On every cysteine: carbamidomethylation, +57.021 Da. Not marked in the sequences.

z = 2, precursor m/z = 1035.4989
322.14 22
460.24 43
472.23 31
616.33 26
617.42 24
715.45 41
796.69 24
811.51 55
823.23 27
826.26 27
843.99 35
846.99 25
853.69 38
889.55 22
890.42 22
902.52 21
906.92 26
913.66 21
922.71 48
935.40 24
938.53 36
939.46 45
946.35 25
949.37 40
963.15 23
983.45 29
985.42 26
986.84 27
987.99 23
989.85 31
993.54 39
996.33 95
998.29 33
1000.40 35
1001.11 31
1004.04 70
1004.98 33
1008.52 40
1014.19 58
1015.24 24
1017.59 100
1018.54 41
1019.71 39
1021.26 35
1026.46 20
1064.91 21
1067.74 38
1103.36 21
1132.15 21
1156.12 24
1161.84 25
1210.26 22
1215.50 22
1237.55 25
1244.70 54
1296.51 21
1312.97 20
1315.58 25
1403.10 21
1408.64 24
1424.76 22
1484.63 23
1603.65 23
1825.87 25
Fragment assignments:
- y4, 460.24
- y6, 616.33
- y7, 715.45
- y9, 889.55
- y18-18^2, 913.66
- y18^2, 922.71
- b9, 938.53
- parent-18^2, 1026.46
- b10, 1067.74
- y18-18, 1825.87
Proposed peptide: LLN[+0.9840]GSSDSYENSSVGVVDVK 0.60
Neutral mass: 2068.983 Da

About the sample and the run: The sample was taken from Ceratopteris richardii. Conditions of this sample: run type: fraction series; material: frond extract; extract: native extract, size exclusion chromatography. The digestion used trypsin. The spectra were recorded on Orbitrap Fusion. Fragment tolerance: 0.5 m/z.